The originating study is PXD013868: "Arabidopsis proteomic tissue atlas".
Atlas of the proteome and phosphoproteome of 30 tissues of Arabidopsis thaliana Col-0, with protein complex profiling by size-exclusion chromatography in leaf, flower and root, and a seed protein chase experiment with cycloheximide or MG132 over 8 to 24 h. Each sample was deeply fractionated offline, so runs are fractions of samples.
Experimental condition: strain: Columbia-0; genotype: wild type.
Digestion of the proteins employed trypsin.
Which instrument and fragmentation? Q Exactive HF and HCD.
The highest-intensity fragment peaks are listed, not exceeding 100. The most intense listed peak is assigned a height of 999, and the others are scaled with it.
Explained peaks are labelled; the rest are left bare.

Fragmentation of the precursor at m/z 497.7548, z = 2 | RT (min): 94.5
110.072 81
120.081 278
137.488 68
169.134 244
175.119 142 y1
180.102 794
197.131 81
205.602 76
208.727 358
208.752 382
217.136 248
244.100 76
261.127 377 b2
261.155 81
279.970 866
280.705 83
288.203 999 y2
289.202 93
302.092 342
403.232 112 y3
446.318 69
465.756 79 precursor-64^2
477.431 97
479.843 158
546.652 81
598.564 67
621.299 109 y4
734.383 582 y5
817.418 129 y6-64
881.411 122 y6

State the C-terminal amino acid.
Arginine, symbol R.

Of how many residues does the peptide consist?
7 residues.

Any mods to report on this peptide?
Yes, record oxidation on M2 and dioxidation on W4.

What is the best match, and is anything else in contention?
IM(ox)LW(diox)DLR
Confidence in the match: very likely, 90%